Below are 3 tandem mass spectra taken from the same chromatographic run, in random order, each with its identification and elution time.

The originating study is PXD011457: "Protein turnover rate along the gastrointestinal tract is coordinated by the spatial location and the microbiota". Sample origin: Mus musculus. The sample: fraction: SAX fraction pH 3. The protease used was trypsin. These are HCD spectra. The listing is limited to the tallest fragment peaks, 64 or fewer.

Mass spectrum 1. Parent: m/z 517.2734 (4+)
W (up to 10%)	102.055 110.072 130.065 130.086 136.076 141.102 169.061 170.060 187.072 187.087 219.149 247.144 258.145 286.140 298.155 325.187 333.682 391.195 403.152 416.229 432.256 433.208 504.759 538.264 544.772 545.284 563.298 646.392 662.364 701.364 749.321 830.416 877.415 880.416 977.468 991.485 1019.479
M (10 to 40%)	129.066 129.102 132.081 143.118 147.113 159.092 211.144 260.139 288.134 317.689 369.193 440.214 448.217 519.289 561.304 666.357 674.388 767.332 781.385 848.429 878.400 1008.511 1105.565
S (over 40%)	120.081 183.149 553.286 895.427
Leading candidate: TWKFVEGLPINDFSREK
Posterior probability: 99%
Interpreted peaks: 147.113 [y1], 432.256 [y3], 519.289 [y4], 666.357 [y5], 333.682 [y5++], 781.385 [y6], 391.195 [y6++], 895.427 [y7], 448.217 [y7++], 1008.511 [y8], 504.759 [y8++], 1105.565 [y9], 553.286 [y9++], 369.193 [y9+++], 288.134 [b2], 416.229 [b3], 563.298 [b4], 662.364 [b5], 848.429 [b7], 129.102 [y1-H2O], 130.086 [y1-NH3], 258.145 [y2-H2O], 877.415 [y7-H2O], 878.400 [y7-NH3], 991.485 [y8-NH3], 544.772 [y9-NH3++], 545.284 [b4-H2O], 830.416 [b7-H2O], 260.139 [a2], 169.061 [EG-H2O internal], 183.149 [LP-CO internal], 187.072 [EG internal], 211.144 [LP internal], 219.149 [FV-CO internal], 247.144 [FV internal], 286.140 [VEG internal], 325.187 [PIN internal], 433.208 [FVEG internal], 440.214 [PIND internal], 102.055 [imm(E)], 120.081 [imm(F)], 159.092 [imm(W)]
Elution time: 80.0 minutes

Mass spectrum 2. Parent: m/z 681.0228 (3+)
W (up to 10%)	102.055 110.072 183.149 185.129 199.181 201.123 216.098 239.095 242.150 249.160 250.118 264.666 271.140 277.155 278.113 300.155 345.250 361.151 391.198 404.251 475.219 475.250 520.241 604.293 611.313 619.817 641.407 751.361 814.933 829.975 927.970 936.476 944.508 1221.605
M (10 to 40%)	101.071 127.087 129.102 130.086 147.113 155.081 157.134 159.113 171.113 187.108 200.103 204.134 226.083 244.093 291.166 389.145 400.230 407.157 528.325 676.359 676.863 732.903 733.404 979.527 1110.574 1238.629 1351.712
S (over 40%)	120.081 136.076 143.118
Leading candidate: AVENYLIQMARYGQLSGK
Posterior probability: 99%
Interpreted peaks: 147.113 [y1], 204.134 [y2], 291.166 [y3], 404.251 [y4], 979.527 [y9], 1110.574 [y10], 1238.629 [y11], 619.817 [y11++], 1351.712 [y12], 676.359 [y12++], 732.903 [y13++], 171.113 [b2], 300.155 [b3], 129.102 [y1-H2O], 130.086 [y1-NH3], 187.108 [y2-NH3], 1221.605 [y11-NH3], 143.118 [a2], 201.123 [LS internal], 216.098 [EN-CO internal], 226.083 [EN-H2O internal], 242.150 [IQ internal], 244.093 [EN internal], 249.160 [YL-CO internal], 250.118 [NY-CO internal], 277.155 [YL internal], 278.113 [NY internal], 389.145 [ENY-H2O internal], 391.198 [NYL internal], 407.157 [ENY internal], 520.241 [ENYL internal], 101.071 [imm(Q)], 102.055 [imm(E)], 136.076 [imm(Y)], 676.863 [y12++ iso1], 733.404 [y13++ iso1]
Elution time: 88.2 minutes

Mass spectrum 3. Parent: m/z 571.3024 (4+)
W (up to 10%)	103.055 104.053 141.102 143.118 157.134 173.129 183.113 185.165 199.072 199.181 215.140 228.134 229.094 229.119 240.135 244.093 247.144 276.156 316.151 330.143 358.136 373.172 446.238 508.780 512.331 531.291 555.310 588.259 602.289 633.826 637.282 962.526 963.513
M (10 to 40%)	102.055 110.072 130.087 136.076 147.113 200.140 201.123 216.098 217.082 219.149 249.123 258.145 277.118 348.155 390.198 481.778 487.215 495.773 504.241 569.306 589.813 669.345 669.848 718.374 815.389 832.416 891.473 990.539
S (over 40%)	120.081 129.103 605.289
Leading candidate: LGRGKYSEVFEAINITNNEK
Posterior probability: 99%
Interpreted peaks: 147.113 [y1], 276.156 [y2], 390.198 [y3], 504.241 [y4], 605.289 [y5], 718.374 [y6], 832.416 [y7], 512.331 [b5], 891.473 [b8], 446.238 [b8++], 990.539 [b9], 495.773 [b9++], 569.306 [b10++], 633.826 [b11++], 669.345 [b12++], 129.103 [y1-H2O], 130.087 [y1-NH3], 258.145 [y2-H2O], 373.172 [y3-NH3], 487.215 [y4-NH3], 588.259 [y5-NH3], 815.389 [y7-NH3], 143.118 [a2], 199.072 [SE-H2O internal], 200.140 [IN-CO internal], 201.123 [EV-CO internal], 215.140 [IT internal], 216.098 [TN internal], 217.082 [SE internal], 219.149 [VF-CO internal], 228.134 [IN internal], 229.094 [NN internal], 229.119 [EV internal], 244.093 [NE internal], 247.144 [VF internal], 249.123 [FE-CO internal], 277.118 [FE internal], 316.151 [SEV internal], 330.143 [TNN internal], 348.155 [FEA internal], 358.136 [NNE internal], 102.055 [imm(E)], 120.081 [imm(F)], 136.076 [imm(Y)], 669.848 [b12++ iso1]
Elution time: 61.1 minutes